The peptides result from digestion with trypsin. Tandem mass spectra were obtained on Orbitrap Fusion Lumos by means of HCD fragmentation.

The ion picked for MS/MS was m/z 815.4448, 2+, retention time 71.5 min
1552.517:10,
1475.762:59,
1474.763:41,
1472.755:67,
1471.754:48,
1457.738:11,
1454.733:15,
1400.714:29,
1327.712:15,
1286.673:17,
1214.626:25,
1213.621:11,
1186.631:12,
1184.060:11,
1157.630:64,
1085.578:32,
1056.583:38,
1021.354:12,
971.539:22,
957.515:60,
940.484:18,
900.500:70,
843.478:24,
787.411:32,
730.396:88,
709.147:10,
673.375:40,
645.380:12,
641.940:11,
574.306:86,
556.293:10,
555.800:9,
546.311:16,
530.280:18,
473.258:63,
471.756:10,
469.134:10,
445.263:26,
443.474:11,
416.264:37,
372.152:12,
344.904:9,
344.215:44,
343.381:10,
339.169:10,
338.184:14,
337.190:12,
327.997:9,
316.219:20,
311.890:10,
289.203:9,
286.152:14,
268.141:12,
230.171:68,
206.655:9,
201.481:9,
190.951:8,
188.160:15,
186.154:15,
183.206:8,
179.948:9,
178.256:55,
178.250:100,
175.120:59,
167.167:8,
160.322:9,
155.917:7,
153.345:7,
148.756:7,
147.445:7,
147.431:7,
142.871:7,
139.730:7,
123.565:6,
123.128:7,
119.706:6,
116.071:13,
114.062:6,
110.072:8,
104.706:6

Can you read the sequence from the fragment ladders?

Converting the precursor at m/z 815.4448 (2+) to neutral mass gives 1628.875 Da.

Here is the y series, read from the C-terminus and starting from water plus a proton (19.018):
y1 175.120: +156.102 = R
y3 416.264: +241.144 = a mass that would fit L/I + Q
y? 787.411: +371.147 = a gap (residues unknown)
y? 957.515: +170.104 = a mass that would fit A + V, or G + L/I
y? 1056.583: +99.068 = V
y? 1157.630: +101.047 = T
y? 1286.673: +129.043 = E
The whole peptide (MH+) lies 343.21 above the last y ion, matching N with the terminal +229.16

b series (read from the N-terminus; start 1.007, a proton):
b1 344.215: +343.208 = N with the terminal +229.16
b2 473.258: +129.043 = E
b3 574.306: +101.048 = T
b4 673.375: +99.069 = V
b5 730.396: +57.021 = G
b6 843.478: +113.082 = L/I
b7 900.500: +57.022 = G
b8 971.539: +71.039 = A
b9 1085.578: +114.039 = N
b10 1214.626: +129.048 = E
b11 1327.712: +113.086 = L/I
Last b ion to MH+ minus water: 284.16 = a mass that would fit Q + R

b 1327.712 plus y 175.120 differs from the neutral mass plus two protons by 128.06 = Q

(tmt)-NETVGLGANELQR matches; calculated mass 1628.868 Da. These steps cannot tell L from I.

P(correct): 0.99
Assigned peaks: y1 at 175.120 | y3 at 416.264 | y7 at 787.411 | y9 at 957.515 | y10 at 1056.583 | y11 at 1157.630 | y12 at 1286.673 | b1 at 344.215 | b2 at 473.258 | b3 at 574.306 | b4 at 673.375 | b5 at 730.396 | b6 at 843.478 | b7 at 900.500 | b8 at 971.539 | b9 at 1085.578 | b10 at 1214.626 | b11 at 1327.712 | y2-NH3 at 286.152 | y9-NH3 at 940.484 | b3-H2O at 556.293 | a1 at 316.219 | a2 at 445.263 | a3 at 546.311 | a4 at 645.380 | a10 at 1186.631 | int GANE at 372.152 | tag ion at 230.171